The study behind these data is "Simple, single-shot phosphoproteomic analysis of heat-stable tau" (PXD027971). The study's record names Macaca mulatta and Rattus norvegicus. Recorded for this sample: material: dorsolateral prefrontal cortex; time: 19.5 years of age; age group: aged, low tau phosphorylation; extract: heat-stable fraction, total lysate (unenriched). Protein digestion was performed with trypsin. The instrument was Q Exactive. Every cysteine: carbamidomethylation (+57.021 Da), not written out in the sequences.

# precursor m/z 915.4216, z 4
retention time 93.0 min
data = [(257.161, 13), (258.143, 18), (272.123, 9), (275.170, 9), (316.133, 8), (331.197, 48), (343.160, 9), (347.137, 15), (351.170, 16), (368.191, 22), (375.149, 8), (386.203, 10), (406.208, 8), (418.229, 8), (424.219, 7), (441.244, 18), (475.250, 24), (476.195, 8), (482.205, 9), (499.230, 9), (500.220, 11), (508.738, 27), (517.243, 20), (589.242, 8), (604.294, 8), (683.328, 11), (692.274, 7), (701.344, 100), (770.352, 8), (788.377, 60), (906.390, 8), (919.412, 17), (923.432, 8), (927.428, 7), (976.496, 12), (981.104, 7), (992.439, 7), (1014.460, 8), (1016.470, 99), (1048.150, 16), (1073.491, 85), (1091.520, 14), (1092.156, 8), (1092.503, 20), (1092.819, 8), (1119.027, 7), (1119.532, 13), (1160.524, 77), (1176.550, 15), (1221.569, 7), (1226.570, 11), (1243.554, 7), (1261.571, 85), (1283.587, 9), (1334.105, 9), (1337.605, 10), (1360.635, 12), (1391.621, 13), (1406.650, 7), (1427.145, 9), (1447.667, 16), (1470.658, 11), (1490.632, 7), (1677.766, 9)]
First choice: GLSQMTTSADTDVDTSKDKTESVTSGPMSPEGSPSK
Estimated probability: 99%
Alternatives: none close
PTMs: none | Elemental formula: C147H244N40O64S2 | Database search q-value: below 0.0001 | From protein: Adducin 2 (ADD2, F7CGX1) | Taxon: Macaca mulatta | Measured neutral mass: 3657.657 Da | Order taken from the database: G1-S3, D12-V13, T15-K19, T20-E21, P34-K36
Fragment matches: 258.143 b3, 272.123 SPS internal, 316.133 PMS internal, 331.197 y3, 343.160 TSGP internal, 347.137 SQM internal, 351.170 y7^2, 368.191 b4-H2O, 375.149 TSAD internal, 386.203 b4, 418.229 y4, 475.250 y5, 499.230 b5-H2O, 500.220 b5-NH3, 508.738 y10^2, 517.243 b5, 604.294 y6, 683.328 y7-H2O, 701.344 y7, 788.377 y8, 919.412 y9, 992.439 b10, 1014.460 y30^3, 1016.470 y10, 1048.150 y31^3, 1073.491 y11, 1119.027 y22^2, 1119.532 y22^2 13C, 1160.524 y12, 1176.550 y23^2, 1243.554 y13-H2O, 1261.571 y13, 1283.587 y25^2, 1334.105 y26^2, 1360.635 y14, 1391.621 y27^2, 1427.145 y28^2, 1447.667 y15, 1470.658 y29^2, 1677.766 y17